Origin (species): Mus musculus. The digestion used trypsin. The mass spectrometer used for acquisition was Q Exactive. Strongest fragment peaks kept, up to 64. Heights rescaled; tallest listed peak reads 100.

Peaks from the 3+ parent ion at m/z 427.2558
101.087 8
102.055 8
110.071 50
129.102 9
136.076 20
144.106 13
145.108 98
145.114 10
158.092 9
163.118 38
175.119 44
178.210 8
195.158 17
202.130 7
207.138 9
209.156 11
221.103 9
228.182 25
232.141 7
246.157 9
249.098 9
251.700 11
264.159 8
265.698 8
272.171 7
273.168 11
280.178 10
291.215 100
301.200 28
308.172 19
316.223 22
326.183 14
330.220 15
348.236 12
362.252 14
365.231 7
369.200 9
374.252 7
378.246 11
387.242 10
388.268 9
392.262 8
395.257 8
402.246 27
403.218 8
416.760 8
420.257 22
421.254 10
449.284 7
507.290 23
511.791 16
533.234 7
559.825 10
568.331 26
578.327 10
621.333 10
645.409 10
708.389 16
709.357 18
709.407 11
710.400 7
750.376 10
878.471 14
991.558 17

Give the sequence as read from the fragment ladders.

A precursor at m/z 427.2558 with charge 3+ means a neutral mass of 1278.746 Da.

y series read C-terminus first; origin at water plus a proton (19.018):
y1 291.215: +272.197 = K(+144.10)
y2 420.257: +129.042 = E
y3 507.290: +87.033 = S
y4 621.333: +114.043 = N
y5 750.376: +129.043 = E
Step from the last y ion to MH+: 529.38 = a gap (could be K(+144.10) + L/I, after taking off the terminal +144.10, in either order)

Sequence with mass gaps: <gap 529.38>ENSEK(+144.10).

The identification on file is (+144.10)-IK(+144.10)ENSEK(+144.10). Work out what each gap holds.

(+144.10)-IK(+144.10) accounts for the 529.38 gap (calc. 529.383).
Its calculated mass is 1278.751 Da, and the precursor gives 1278.746.

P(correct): 98%
Fragment annotation: 291.215 -> y1; 420.257 -> y2; 507.290 -> y3; 621.333 -> y4; 750.376 -> y5; 511.791 -> y6²⁺; 265.698 -> b2²⁺; 330.220 -> b3²⁺; 387.242 -> b4²⁺; 402.246 -> y2-H2O; 421.254 -> precursor-H2O³⁺; 102.055 -> imm. E; 145.108 -> intact tag